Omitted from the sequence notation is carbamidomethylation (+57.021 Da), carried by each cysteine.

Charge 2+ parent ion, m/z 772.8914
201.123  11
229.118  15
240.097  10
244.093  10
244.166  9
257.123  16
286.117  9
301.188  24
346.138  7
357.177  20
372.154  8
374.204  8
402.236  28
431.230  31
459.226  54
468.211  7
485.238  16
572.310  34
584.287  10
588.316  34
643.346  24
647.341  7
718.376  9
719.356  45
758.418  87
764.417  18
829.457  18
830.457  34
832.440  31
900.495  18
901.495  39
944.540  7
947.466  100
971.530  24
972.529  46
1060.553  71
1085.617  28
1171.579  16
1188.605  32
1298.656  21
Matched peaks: 201.123 a(2), 229.118 b(2), 244.093 int DQ, 244.166 y(2), 257.123 int QQ, 301.188 y(3), 357.177 b(3), 372.154 int DQQ, 402.236 y(4), 468.211 b(4)-NH3, 485.238 b(4), 588.316 y(5), 719.356 y(6), 832.440 y(7), 947.466 y(8), 1060.553 y(9), 1171.579 y(10)-NH3, 1188.605 y(10), 1298.656 y(11)-H2O
Best hit: LDQQIDIMWTGPK (0.99)
Modified residues: none; Elemental formula: C69H109N17O21S; Calculated mass: 1543.7705 Da; Precursor mass error: -1.4 ppm; Intensity explained: 50%; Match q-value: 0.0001

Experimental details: Species in the dataset: Spodoptera frugiperda and Trichoplusia ni. Recorded for this sample: strain: High Five; material: cells; extract: tryptic peptides, high pH reversed-phase prefractionated; method: MaxQuant Andromeda peak list, HCD FTMS. Proteolytic enzyme: trypsin. Where isotope peaks gave a fragment's charge, it was converted to its singly charged m/z.